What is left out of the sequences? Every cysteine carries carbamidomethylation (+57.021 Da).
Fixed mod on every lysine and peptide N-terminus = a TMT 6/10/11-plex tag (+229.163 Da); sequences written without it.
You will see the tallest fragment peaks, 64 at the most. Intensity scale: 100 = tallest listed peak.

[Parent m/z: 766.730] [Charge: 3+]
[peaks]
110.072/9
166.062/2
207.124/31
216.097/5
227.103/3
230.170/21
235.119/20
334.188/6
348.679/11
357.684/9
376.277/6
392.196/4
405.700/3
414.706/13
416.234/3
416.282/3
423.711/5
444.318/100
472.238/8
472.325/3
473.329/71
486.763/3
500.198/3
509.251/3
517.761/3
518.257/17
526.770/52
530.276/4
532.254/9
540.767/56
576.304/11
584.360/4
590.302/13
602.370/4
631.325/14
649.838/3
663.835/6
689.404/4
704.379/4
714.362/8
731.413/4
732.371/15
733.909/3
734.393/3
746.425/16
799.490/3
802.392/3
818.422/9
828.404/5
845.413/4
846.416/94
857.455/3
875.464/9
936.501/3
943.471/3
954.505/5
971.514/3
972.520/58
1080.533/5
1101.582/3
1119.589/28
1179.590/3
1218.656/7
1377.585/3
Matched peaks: 376.28 y1; 473.33 y2; 602.37 y3; 689.40 y4; 746.43 y5; 875.46 y6; 972.52 y7; 486.76 y7²⁺; 1119.59 y8; 1218.66 y9; 416.23 b2; 530.28 b4; 631.33 b5; 732.37 b6; 846.42 b7; 943.47 b8; 1080.53 b9; 540.77 b9²⁺; 1179.59 b10; 590.30 b10²⁺; 663.84 b11²⁺; 584.36 y3-H2O; 857.46 y6-H2O; 954.51 y7-H2O; 1101.58 y8-H2O; 714.36 b6-H2O; 828.40 b7-H2O; 532.25 b9-NH3²⁺; 704.38 a6; 818.42 a7; 207.12 int PH-CO; 216.10 int TN; 227.10 int PE; 235.12 int PH; 334.19 int PHV; 500.20 int PEGSE; 110.07 imm(H); 230.17 whole tag
Peptide call: GEGGTTNPHVFPEGSEPK - 99%
Monoisotopic mass: 2297.1694 Da
Share of listed intensity explained: 67%
Bond coverage: 15 of 17
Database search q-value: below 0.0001
Precursor neutral mass: 2297.168 Da

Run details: Organism: Rattus norvegicus. Sample conditions: strain: INS-1E; material: cell lysate; medium: Krebs-Ringer bicarbonate HEPES buffer; multiplexed conditions: high glucose 16.7 mM and low glucose 2.5 mM at 5, 30 and 60 min. Digestion: trypsin. The measurements were made on LTQ Orbitrap Elite.